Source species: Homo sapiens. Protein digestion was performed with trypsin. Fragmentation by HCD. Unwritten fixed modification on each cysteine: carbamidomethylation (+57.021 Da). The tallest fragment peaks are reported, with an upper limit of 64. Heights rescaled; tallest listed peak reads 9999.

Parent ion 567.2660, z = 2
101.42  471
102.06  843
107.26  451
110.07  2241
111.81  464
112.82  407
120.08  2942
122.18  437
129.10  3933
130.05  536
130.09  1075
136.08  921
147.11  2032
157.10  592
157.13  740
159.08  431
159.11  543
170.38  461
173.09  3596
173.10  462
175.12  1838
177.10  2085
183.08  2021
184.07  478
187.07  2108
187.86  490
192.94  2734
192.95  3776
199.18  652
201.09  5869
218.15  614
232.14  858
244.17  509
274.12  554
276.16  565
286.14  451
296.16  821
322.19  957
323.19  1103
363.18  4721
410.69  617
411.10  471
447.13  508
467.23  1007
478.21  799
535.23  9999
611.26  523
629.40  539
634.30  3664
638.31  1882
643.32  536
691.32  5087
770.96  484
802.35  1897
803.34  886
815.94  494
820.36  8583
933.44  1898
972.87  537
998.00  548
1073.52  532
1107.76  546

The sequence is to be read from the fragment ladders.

The neutral mass of the precursor (m/z 567.2660, 2+) is 1132.517 Da.

With water plus a proton (19.018) as the starting point, the y ladder from the C-terminus reads:
y1 175.12: +156.10 = R
y2 232.14: +57.02 = G
y3 363.18: +131.04 = M
y4 478.21: +115.03 = D
y5 535.23: +57.02 = G
y6 634.30: +99.07 = V
y7 691.32: +57.02 = G
y8 820.36: +129.04 = perhaps E
y9 933.44: +113.08 = L/I
The gap from the last y ion to the whole peptide (MH+) is 200.08, which corresponds to a mass that would fit A + E

So far the sequence reads (200.08 Da)L(129.04 Da)GVGDMGR, with masses in place of the unread parts. L is written for L/I.

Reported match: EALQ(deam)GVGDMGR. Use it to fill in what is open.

200.08: EA, 200.080 by calculation
129.04: Q(deam), 129.043 by calculation
The peptide's calculated mass is 1132.518 Da.

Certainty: secure
Peak identities: y5 (535.23), y8 (820.36), b2 (201.09), y7 (691.32), y3 (363.18), int(GV-CO) (129.10), y6 (634.30), a2 (173.09), int(Q(deam)G) (187.07), b2-H2O (183.08), y9 (933.44), y8-H2O (802.35), b7-H2O (638.31), y1 (175.12), y9^2 (467.23), y2 (232.14), a1 (102.06), b3-H2O (296.16), y4 (478.21), y8^2 (410.69), int(GV) (157.10), int(Q(deam)GV) (286.14), int(Q(deam)G-CO) (159.08)